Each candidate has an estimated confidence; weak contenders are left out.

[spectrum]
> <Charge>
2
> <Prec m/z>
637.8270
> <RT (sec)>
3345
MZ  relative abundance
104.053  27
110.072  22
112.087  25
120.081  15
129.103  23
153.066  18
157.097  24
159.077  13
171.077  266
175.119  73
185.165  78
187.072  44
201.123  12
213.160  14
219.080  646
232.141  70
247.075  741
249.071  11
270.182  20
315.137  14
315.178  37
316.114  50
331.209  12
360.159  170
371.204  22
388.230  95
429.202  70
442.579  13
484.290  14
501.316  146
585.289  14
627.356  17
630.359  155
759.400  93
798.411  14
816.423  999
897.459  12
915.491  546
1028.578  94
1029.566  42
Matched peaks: 104.053: imm(M); 112.087: imm(R-17); 129.103: VG-28 internal; 157.097: VG internal; 159.077: GE-28 internal; 175.119: y1; 185.165: LV-28 internal; 187.072: GE internal; 213.160: LV internal; 219.080: a2; 232.141: y2; 247.075: b2; 270.182: LVG internal; 316.114: GEE internal; 331.209: y3; 360.159: b3; 371.204: y4-17; 388.230: y4; 484.290: y5-17; 501.316: y5; 630.359: y6; 759.400: y7; 798.411: y8-18; 816.423: y8; 915.491: y9; 1028.578: y10
Peptide: DMLVGEELGVGR [secure, 99%]
Modified residues: none; Molecular formula: C53H91N15O19S; Mass error: +4.6 ppm; Bond coverage: 10 of 11; Protein match: Phosphopentomutase (deoB, A0AAE6M909); Measured neutral mass: 1273.639 Da; Residues whose order the peaks leave open: D1-M2

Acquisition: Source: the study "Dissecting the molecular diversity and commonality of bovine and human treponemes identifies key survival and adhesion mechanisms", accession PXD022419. Sample details: material: cell pellet. Cleavage enzyme: trypsin. Instrument: Q Exactive.